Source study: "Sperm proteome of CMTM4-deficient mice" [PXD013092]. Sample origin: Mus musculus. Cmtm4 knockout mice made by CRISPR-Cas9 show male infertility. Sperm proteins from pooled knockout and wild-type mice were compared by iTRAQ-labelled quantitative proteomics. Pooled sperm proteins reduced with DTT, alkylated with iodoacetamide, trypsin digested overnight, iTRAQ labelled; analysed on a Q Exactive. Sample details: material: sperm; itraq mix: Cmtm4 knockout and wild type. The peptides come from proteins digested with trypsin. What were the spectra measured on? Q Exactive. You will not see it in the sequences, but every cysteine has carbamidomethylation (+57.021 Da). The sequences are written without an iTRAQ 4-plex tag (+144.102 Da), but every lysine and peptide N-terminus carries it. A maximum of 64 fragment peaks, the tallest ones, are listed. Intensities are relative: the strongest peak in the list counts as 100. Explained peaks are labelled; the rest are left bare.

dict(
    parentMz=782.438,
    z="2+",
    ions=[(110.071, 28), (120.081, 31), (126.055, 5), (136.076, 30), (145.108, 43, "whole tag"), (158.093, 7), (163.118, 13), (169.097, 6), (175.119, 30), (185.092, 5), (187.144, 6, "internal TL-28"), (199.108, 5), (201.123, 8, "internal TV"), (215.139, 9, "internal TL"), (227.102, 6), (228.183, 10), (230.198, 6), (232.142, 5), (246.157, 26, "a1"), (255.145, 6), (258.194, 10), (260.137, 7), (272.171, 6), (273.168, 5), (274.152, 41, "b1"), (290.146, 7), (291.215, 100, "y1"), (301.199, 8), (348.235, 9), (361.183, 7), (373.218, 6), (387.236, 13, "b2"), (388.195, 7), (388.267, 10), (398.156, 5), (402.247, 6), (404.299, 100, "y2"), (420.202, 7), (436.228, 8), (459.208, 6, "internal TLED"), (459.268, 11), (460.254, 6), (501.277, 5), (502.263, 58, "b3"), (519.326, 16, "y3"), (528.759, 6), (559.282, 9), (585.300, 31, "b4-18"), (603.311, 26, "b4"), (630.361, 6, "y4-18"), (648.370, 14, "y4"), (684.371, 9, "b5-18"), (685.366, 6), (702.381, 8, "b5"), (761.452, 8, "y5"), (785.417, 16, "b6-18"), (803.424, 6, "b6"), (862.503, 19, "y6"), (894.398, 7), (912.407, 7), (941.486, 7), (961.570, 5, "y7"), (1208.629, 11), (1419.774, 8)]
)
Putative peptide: ELDTVTLEDIK (very strong)
Mods: only the fixed ones | Share of listed intensity explained: 60% | Protein match: 26S proteasome non-ATPase regulatory subunit 3 (Psmd3, P14685) | Protein positions: 62-72 | Order not shown by the fragments: none